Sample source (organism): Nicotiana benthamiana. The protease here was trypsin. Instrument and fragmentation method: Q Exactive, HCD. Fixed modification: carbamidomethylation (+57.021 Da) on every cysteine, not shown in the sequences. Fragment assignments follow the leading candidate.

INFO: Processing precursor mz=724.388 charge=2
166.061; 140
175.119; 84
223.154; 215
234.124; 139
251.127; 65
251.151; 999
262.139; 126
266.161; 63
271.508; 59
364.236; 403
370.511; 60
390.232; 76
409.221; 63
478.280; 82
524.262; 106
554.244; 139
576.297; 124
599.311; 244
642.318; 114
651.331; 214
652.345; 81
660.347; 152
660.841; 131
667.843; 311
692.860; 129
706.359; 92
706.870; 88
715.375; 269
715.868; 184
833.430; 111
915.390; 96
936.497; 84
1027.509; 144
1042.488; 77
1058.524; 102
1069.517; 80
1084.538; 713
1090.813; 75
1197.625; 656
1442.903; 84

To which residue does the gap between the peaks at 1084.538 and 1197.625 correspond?
The distance between the peaks is 113.087, which fits the residue mass of leucine or isoleucine (L/I), 113.084.

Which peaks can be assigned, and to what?
a2+: 223.154
b2+: 251.151
y2+: 262.139
int. HK: 266.161
b3+: 364.236
y3+: 390.232
b5+: 478.280
y5+: 576.297
y11++: 599.311
b12-H2O++: 642.318
b12++: 651.331
y12++: 667.843
precursor-H2O++: 715.375
precursor-NH3++: 715.868
y7+: 833.430
y9+: 1027.509
b10+: 1058.524
y10+: 1084.538
y11+: 1197.625

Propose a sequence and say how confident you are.
LHIGGHKEGEKDK
Reliability: 0.99